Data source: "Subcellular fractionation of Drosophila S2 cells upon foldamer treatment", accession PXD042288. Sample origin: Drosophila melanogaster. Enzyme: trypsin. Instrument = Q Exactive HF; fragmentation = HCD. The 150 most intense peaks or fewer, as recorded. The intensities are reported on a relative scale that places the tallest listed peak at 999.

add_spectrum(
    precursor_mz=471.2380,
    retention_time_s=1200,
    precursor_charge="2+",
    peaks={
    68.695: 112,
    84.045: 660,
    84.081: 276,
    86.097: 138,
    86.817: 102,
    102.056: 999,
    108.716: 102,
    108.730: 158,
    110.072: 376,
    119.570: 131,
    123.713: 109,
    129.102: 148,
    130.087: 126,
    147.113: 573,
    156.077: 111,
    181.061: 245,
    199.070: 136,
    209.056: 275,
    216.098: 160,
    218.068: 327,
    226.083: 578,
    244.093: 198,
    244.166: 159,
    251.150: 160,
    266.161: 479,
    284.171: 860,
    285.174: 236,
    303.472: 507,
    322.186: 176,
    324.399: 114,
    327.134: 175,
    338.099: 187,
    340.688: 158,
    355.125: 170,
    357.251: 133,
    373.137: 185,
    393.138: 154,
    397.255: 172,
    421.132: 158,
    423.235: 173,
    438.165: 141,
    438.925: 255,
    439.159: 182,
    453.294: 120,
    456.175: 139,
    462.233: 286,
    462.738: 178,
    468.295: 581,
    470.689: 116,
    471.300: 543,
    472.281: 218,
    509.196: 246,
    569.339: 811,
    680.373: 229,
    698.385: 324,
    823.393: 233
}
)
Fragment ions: 147.11: y1 +K; 284.17: y2 +H; 397.26: y3 +I; 468.30: y4 +A; 569.34: y5 +T; 698.39: y6 +E; 244.09: b2 +EN; 373.14: b3 +E; 129.10: y1-H2O; 130.09: y1-NH3; 266.16: y2-H2O; 680.37: y6-H2O; 340.69: y6-H2O++; 226.08: b2-H2O; 355.13: b3-H2O; 456.18: b4-H2O; 102.06: a1; 216.10: a2; 462.23: parent-H2O++; 251.15: IH internal; 322.19: AIH internal; 423.24: TAIH internal; 84.05: E-H2O immonium; 84.08: K-NH3 immonium; 86.10: L/I immonium; 110.07: H immonium; 285.17: y2 M+1; 462.74: parent-H2O++ M+1
Rank 1: ENETAIHK (confidence 99%)
Mods: none
Theoretical neutral mass: 940.4614 Da
Backbone bonds with an ion: 6 of 7
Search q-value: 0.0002